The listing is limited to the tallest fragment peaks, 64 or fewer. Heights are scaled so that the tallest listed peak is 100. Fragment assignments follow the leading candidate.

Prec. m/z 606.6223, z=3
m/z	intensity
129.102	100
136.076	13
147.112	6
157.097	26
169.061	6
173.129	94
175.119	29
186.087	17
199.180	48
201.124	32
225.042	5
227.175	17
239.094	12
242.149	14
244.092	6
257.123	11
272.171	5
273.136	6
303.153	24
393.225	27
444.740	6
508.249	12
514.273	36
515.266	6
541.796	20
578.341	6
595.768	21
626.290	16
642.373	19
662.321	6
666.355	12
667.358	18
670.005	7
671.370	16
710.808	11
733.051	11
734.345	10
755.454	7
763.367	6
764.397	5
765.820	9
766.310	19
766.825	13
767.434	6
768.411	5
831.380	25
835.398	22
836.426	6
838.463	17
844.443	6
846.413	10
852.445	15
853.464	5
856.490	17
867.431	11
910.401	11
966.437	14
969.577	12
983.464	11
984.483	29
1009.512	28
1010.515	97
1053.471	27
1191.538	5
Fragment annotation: 129.102 = a2, 175.119 = y1, 393.225 = y3, 1053.471 = y9, 157.097 = b2, 831.380 = y14^2, 303.153 = y5^2, 835.398 = y7, 595.768 = y10^2, 966.437 = y8, 508.249 = y4, 983.464 = b9, 710.808 = y12^2, 734.345 = y6
Call: GVLQTEHSMTEPDAFR
Assignment confidence: 0.99
Not ruled out: -
Precursor mass error: +2.0 ppm
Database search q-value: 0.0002
Species: Frankia alni
Measured neutral mass: 1816.845 Da
Order taken from the database: G1-V2, L3-Q4, T5-E6, A14-F15

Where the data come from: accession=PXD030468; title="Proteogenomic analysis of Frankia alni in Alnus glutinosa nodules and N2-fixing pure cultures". Material from Frankia alni was analysed. Sample details: strain: ACN14a. The enzyme used for digestion was trypsin. The experiment used Q Exactive HF as its mass spectrometer.